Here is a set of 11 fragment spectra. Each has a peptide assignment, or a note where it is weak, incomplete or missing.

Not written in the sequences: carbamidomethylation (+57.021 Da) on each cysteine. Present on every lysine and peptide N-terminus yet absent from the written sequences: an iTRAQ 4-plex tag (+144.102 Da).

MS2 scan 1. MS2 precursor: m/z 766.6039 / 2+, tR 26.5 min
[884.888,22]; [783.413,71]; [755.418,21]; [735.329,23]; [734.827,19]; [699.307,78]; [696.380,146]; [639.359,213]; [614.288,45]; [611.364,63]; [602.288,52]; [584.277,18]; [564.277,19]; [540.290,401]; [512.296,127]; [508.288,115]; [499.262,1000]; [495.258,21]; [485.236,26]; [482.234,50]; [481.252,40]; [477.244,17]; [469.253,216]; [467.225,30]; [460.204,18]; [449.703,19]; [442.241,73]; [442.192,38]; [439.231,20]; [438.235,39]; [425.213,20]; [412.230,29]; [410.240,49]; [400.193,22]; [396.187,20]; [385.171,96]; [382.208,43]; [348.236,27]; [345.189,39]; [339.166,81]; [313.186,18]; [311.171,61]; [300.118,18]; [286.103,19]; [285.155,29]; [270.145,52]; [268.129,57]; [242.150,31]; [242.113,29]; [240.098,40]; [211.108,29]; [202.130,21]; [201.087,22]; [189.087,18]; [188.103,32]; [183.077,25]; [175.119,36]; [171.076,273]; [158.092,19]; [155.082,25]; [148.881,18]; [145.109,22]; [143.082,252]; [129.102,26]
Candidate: no confident match

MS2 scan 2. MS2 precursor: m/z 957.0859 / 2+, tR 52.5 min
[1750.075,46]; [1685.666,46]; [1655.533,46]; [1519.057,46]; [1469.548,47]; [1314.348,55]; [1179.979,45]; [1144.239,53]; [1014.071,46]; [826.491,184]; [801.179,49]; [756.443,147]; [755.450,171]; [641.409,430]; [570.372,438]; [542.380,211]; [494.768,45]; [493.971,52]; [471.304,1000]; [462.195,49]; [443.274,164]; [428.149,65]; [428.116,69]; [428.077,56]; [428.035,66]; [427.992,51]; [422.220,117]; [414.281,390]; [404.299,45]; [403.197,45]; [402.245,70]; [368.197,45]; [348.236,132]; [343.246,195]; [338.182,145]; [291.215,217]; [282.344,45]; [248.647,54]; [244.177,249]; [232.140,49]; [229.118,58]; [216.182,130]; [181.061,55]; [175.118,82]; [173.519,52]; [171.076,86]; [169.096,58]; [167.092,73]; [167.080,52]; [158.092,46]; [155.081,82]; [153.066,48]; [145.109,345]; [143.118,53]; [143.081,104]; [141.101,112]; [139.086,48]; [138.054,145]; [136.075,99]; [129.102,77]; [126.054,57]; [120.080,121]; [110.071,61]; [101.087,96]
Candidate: unidentified

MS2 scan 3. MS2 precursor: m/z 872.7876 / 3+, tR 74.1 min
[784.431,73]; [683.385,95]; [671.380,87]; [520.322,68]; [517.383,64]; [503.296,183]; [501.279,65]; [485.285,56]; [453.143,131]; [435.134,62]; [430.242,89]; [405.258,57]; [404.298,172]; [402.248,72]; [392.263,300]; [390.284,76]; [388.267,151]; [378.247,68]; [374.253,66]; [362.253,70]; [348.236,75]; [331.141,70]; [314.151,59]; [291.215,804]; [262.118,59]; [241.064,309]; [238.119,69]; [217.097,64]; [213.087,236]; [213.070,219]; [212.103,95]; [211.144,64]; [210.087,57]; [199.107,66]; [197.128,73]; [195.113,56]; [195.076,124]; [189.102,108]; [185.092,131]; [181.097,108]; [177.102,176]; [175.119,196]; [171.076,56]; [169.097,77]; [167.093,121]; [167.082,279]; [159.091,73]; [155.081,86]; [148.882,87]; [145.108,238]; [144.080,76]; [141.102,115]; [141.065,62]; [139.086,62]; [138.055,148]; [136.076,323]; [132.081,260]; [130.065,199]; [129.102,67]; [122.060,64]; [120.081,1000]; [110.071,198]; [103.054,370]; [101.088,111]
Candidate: unknown

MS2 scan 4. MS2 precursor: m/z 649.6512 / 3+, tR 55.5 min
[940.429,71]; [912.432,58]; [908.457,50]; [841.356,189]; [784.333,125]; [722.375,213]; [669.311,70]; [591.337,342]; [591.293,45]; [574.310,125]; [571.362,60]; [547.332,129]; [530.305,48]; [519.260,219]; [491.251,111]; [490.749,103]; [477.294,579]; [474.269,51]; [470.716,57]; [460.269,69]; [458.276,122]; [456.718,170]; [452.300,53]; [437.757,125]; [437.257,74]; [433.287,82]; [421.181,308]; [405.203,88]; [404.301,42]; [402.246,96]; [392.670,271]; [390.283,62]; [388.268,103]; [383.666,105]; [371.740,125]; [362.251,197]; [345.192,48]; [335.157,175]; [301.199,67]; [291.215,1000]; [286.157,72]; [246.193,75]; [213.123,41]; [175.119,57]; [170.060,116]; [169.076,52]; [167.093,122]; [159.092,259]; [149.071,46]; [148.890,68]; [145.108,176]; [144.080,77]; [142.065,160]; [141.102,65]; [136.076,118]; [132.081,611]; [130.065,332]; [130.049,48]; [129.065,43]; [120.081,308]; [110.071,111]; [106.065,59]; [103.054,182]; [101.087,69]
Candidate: no confident match

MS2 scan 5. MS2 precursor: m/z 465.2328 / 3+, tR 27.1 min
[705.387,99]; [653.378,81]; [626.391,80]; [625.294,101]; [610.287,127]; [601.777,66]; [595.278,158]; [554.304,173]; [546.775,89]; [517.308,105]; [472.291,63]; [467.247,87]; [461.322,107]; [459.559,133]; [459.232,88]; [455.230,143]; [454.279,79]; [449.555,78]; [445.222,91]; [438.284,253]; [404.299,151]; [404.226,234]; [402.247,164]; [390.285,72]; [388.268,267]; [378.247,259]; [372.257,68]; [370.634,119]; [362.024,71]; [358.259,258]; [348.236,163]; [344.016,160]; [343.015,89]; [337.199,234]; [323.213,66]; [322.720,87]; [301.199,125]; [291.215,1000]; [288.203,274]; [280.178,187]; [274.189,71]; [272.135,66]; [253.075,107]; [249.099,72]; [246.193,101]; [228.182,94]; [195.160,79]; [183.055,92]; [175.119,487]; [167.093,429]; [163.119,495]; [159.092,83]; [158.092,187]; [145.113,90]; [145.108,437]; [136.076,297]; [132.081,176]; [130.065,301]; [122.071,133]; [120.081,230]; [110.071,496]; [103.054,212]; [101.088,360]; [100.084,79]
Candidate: none found

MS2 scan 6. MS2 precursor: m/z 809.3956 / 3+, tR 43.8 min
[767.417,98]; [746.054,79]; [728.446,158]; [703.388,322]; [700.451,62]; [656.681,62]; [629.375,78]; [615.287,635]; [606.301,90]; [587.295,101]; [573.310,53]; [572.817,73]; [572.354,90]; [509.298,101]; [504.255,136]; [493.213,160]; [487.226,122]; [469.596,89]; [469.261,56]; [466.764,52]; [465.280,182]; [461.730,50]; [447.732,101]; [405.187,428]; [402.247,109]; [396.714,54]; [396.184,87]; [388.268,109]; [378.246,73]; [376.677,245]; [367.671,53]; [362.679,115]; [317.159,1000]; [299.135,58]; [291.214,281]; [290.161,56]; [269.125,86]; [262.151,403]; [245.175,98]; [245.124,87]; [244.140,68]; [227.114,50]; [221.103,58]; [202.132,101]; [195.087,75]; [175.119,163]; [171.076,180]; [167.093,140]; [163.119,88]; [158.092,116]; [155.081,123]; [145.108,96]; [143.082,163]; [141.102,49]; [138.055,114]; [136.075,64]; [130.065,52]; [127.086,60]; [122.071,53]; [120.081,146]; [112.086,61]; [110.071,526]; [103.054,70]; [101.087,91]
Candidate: no peptide assigned

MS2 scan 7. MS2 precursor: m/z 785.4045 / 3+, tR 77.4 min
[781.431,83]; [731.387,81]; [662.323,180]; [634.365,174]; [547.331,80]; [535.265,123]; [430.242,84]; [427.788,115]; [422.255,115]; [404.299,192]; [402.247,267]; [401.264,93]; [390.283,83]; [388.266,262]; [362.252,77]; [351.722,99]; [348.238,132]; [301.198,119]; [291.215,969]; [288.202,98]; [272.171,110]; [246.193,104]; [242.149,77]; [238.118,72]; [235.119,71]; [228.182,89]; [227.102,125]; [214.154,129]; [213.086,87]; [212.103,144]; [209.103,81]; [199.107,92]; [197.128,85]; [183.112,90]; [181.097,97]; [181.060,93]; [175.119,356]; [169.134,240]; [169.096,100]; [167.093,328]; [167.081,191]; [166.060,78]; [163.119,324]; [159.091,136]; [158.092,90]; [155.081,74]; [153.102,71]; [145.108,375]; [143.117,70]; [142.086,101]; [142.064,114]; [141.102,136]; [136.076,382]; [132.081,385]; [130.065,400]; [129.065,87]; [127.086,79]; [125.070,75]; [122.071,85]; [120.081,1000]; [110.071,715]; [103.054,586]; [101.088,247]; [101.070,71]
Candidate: no peptide assigned

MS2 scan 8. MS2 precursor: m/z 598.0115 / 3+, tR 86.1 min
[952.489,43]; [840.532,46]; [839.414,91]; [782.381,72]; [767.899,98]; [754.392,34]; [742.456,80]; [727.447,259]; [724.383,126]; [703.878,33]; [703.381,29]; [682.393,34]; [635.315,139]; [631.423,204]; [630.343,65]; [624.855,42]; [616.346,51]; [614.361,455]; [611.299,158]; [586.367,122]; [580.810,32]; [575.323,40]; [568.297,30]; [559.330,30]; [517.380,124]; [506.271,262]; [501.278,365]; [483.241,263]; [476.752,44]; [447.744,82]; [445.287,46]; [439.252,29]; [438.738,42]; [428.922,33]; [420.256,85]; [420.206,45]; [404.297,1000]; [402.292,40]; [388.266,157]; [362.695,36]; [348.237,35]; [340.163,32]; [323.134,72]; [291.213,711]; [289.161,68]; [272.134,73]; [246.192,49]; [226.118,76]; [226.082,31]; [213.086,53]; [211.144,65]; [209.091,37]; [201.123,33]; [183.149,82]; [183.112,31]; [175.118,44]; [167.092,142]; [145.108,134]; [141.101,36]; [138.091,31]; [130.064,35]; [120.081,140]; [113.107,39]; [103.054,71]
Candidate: unidentified

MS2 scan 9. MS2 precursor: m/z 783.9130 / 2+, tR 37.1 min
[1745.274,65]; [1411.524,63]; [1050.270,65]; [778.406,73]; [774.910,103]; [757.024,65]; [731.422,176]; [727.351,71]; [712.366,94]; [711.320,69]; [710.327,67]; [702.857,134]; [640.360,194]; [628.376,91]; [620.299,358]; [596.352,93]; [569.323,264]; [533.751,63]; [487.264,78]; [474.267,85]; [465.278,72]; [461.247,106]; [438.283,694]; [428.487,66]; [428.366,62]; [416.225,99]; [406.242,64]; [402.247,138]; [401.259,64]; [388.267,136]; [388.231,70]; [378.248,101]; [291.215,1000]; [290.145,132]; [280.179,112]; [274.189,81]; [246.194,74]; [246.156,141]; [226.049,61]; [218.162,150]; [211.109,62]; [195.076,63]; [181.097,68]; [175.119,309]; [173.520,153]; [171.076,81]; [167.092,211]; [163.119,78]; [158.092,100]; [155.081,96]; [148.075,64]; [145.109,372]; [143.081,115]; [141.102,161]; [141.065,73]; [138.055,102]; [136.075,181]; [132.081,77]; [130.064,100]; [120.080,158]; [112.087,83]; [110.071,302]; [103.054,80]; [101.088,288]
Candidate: no peptide assigned

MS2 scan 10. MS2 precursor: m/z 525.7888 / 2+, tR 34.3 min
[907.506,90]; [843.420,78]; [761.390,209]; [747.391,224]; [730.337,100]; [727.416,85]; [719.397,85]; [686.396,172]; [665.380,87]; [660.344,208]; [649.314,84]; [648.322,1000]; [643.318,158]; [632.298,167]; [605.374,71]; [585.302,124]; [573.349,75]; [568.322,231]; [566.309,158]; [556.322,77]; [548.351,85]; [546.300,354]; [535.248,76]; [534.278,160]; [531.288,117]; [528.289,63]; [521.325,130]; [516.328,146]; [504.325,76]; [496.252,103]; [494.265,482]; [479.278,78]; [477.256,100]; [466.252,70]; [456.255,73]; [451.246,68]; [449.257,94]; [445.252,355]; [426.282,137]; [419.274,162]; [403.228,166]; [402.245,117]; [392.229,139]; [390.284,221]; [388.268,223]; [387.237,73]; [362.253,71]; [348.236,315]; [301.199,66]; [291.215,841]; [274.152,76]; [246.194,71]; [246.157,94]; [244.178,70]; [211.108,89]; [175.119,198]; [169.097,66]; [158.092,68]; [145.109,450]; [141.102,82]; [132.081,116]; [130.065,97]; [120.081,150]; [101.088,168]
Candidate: no peptide assigned

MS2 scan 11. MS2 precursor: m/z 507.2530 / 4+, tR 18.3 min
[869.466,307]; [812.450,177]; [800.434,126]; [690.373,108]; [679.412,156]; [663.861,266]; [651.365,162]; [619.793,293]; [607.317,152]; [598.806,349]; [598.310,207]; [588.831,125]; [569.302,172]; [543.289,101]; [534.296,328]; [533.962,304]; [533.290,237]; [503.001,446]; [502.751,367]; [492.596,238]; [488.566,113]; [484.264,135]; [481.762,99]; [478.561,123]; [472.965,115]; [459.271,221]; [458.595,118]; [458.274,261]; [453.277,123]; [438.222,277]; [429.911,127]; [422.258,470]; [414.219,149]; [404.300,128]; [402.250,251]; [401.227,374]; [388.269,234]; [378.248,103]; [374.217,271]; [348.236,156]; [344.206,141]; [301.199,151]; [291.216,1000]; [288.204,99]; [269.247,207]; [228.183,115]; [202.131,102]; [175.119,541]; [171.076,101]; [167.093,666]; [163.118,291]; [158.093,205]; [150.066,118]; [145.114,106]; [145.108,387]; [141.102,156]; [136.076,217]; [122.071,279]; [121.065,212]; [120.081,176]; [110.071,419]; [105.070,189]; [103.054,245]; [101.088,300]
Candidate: SSTSRPDAYEHTQMK
Reliability: 70%
Ions assigned:
[869.466,307] = ?; [812.450,177] = ?; [800.434,126] = ?; [690.373,108] = ?; [679.412,156] = ?; [663.861,266] = ?; [651.365,162] = y4; [619.793,293] = b10++; [607.317,152] = ?; [598.806,349] = ?; [598.310,207] = ?; [588.831,125] = ?; [569.302,172] = ?; [543.289,101] = ?; [534.296,328] = ?; [533.962,304] = ?; [533.290,237] = y3-NH3; [503.001,446] = p-NH3++++; [502.751,367] = p-H2O++++; [492.596,238] = ?; [488.566,113] = ?; [484.264,135] = ?; [481.762,99] = ?; [478.561,123] = ?; [472.965,115] = ?; [459.271,221] = ?; [458.595,118] = ?; [458.274,261] = ?; [453.277,123] = ?; [438.222,277] = b7++; [429.911,127] = ?; [422.258,470] = y2; [414.219,149] = ?; [404.300,128] = ?; [402.250,251] = ?; [401.227,374] = ?; [388.269,234] = ?; [378.248,103] = ?; [374.217,271] = ?; [348.236,156] = ?; [344.206,141] = ?; [301.199,151] = ?; [291.216,1000] = y1; [288.204,99] = ?; [269.247,207] = ?; [228.183,115] = ?; [202.131,102] = ?; [175.119,541] = ?; [171.076,101] = ?; [167.093,666] = ?; [163.118,291] = ?; [158.093,205] = ?; [150.066,118] = ?; [145.114,106] = ?; [145.108,387] = tag ion; [141.102,156] = ?; [136.076,217] = imm(Y); [122.071,279] = ?; [121.065,212] = ?; [120.081,176] = ?; [110.071,419] = imm(H); [105.070,189] = ?; [103.054,245] = ?; [101.088,300] = ?

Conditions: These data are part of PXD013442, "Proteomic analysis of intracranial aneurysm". Species of origin: Homo sapiens. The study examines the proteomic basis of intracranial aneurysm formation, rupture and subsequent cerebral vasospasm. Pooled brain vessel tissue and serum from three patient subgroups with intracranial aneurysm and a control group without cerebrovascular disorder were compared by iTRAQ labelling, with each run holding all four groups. The sample: material: brain vessel tissue; groups in itraq mix: control and three intracranial aneurysm subgroups (pooled). Proteolysis was carried out with trypsin. For these measurements the instrument was LTQ Orbitrap and fragmentation was done by HCD.